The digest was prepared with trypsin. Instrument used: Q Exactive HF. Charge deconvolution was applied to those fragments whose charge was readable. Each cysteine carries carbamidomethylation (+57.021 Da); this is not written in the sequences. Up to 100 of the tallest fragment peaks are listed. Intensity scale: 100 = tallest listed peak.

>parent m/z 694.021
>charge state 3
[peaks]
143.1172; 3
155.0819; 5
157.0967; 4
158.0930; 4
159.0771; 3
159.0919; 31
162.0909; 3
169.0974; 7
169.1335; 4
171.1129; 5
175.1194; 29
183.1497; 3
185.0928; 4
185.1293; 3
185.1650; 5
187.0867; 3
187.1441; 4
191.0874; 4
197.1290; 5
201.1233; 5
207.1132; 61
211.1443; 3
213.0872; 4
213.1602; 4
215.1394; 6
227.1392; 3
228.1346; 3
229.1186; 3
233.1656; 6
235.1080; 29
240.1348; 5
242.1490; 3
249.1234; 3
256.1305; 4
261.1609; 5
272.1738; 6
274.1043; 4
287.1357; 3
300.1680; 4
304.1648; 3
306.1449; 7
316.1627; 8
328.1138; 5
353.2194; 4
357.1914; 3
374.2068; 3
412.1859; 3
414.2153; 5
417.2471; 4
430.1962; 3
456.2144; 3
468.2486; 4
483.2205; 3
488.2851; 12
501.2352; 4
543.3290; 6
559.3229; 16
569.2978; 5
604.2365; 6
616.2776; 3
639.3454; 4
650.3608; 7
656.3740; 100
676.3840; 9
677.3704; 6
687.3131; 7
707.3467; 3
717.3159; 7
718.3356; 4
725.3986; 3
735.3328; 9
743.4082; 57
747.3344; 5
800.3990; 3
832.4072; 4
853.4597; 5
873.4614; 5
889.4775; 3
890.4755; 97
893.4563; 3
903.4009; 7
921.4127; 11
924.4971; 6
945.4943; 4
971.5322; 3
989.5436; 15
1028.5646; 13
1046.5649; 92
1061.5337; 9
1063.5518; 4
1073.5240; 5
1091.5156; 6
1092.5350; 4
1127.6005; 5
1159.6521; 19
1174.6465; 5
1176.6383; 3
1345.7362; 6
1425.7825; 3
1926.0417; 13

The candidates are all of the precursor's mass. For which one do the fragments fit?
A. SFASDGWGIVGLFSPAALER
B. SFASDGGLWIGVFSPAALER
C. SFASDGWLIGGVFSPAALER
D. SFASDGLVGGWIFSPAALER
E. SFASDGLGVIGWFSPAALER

The peptide is SFASDGGLWIGVFSPAALER (B). b and y ions matched in the spectrum: 12 for A, 17 for B, 13 for C, 10 for D and 12 for E.

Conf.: 99%
Ions assigned: 656.3740: y(6), 890.4755: y(8), 1046.5649: y(10), 207.1132: a(2), 743.4082: y(7), 159.0919: imm(W), 235.1080: b(2), 175.1194: y(1), 1159.6521: y(11), 559.3229: y(5), 989.5436: y(9), 1028.5646: y(10)-18, 488.2851: y(4), 921.4127: b(9), 735.3328: b(8), 306.1449: b(3), 717.3159: b(8)-18, 169.0974: int(PA), 903.4009: b(9)-18, 1091.5156: b(11), 1345.7362: y(12), 604.2365: b(7)-18, 240.1348: int(PAA), 171.1129: int(GL), 414.2153: int(GGLW), 353.2194: int(PAAL), 185.0928: int(SP), 256.1305: int(SPA), 639.3454: y(6)-17, 417.2471: y(3), 157.0967: int(GV), 158.0930: y(1)-17, 274.1043: int(ASD), 228.1346: int(GGL), 185.1293: int(AL), 357.1914: int(GLW), 971.5322: y(9)-18, 304.1648: y(2), 159.0771: int(AS), 287.1357: y(2)-17, 143.1172: int(GL-28), 725.3986: y(7)-18